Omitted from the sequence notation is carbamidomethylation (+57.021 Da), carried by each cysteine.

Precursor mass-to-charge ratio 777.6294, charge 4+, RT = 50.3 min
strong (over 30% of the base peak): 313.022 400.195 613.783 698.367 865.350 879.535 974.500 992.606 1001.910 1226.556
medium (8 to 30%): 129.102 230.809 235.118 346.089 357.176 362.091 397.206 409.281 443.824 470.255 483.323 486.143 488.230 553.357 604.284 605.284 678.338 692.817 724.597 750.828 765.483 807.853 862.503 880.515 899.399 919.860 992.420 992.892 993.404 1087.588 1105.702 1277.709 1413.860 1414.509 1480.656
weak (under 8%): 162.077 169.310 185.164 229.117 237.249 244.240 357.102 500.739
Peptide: KILQPALDLLGSEDDDSAPETTGHGFPHF, probability 0.90
Molecular formula: C138H207N35O47 | Monoisotopic mass: 3106.4884 Da | Mass error: +0.0 ppm | Share of listed intensity explained: 60% | Bonds covered: 12 of 28 | From protein: DNA-directed primase/polymerase protein (PRIMPOL, Q96LW4) | Location: 191-219 | Order not shown by the fragments: K1-Q4, P5-D8, G11-E13, S17-A18, P19-E20, T22-H24, G25-F26, P27-F29
Peak annotations:
m/z 229.117: internal-LD
m/z 235.118: internal-PH
m/z 346.089: internal-DDD
m/z 397.206: internal-PALD
m/z 400.195: y3
m/z 483.323: b4
m/z 500.739: y9 2+
m/z 553.357: b10 2+
m/z 604.284: y5
m/z 613.783: y11 2+
m/z 692.817: y13 2+
m/z 807.853: y15 2+
m/z 862.503: b8-NH3
m/z 865.350: y16 2+
m/z 879.535: b8
m/z 899.399: y8
m/z 992.606: b9
m/z 992.892: y19-H2O 2+
m/z 1001.910: y19 2+
m/z 1105.702: b10
m/z 1226.556: y11

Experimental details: The sample was prepared from Homo sapiens. Spectra were acquired by HCD fragmentation.